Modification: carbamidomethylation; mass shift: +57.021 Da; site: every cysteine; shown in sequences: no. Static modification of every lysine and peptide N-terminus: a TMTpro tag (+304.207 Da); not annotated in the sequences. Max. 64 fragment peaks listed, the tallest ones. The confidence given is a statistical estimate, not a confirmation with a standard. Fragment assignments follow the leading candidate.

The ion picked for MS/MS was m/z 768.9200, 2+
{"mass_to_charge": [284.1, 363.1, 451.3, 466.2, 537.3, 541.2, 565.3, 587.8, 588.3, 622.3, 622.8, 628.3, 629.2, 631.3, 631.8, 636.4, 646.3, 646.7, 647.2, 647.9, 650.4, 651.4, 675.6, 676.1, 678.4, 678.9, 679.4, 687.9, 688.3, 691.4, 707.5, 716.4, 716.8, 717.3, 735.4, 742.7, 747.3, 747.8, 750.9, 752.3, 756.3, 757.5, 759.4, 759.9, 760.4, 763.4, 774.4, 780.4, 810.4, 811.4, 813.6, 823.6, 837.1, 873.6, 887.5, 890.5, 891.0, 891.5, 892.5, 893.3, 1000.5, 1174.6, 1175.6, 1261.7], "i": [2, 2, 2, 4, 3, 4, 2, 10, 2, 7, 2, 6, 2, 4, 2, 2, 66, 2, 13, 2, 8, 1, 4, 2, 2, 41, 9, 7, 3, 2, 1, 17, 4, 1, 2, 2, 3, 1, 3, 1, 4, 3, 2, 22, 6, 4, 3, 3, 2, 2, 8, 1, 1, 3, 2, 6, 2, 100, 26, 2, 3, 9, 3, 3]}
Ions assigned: 363.1 y4, 646.3 y7 +PGE, 774.4 y8 +Q, 887.5 y9 +L, 1000.5 y10 +L, 537.3 b2 +TM, 650.4 b3 +L, 763.4 b4 +L, 891.5 b5 +Q, 1174.6 b8 +PGE, 1261.7 b9 +S, 628.3 y7-H2O, 756.3 y8-H2O, 873.6 b5-H2O, 622.3 a3, 735.4 a4, 759.9 p-H2O++, 629.2 y7-H2O iso1, 651.4 b3 iso1, 892.5 b5 iso1, 1175.6 b8 iso1
Suggested sequence: TMLLQPGESLGS
Probability: 99%
Competing matches: -
Modifications: only the fixed ones
Cleavages seen: 6 of 11
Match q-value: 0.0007
Precursor neutral mass: 1535.825 Da

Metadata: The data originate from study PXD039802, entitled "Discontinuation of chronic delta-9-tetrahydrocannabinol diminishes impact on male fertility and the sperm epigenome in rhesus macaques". Species: Macaca mulatta. The proteins were cleaved with trypsin. Measured on Orbitrap Fusion. Fragments were measured at unit resolution, so match them within 0.5 m/z.